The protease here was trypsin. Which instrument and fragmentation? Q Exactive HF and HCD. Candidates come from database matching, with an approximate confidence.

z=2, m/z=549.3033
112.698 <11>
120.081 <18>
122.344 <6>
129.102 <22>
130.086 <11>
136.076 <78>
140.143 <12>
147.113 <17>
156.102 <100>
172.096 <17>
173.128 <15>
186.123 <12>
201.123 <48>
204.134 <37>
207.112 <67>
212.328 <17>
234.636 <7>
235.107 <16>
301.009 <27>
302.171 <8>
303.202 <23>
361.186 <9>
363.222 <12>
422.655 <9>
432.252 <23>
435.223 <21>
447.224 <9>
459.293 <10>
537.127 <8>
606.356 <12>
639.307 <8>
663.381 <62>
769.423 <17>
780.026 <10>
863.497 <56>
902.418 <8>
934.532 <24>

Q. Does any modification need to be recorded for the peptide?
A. Yes. Modification(s): lactylation on K3.

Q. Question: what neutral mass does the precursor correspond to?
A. That works out to 1096.592 Da: (m/z − 1.00728) × 2.

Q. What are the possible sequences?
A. {"YAK[Lactyl]GFGVVGK": "highly likely, 90%"}

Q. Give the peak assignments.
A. immonium F 120.081, y1-H2O 129.102, y1-NH3 130.086, immonium Y 136.076, y1 147.113, y2-H2O 186.123, y2 204.134, a2 207.112, b2 235.107, y3 303.202, int GFGV 361.186, y8++ 432.252, b3 435.223, y5 459.293, y6 606.356, b5 639.307, y7 663.381, y8 863.497, y9 934.532

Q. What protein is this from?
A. vitamin-K-epoxide reductase (warfarin-sensitive) (LOC113207895, A0A6J1SPF7, Frankliniella occidentalis), residues 58 to 67 (shared; other genes: 1).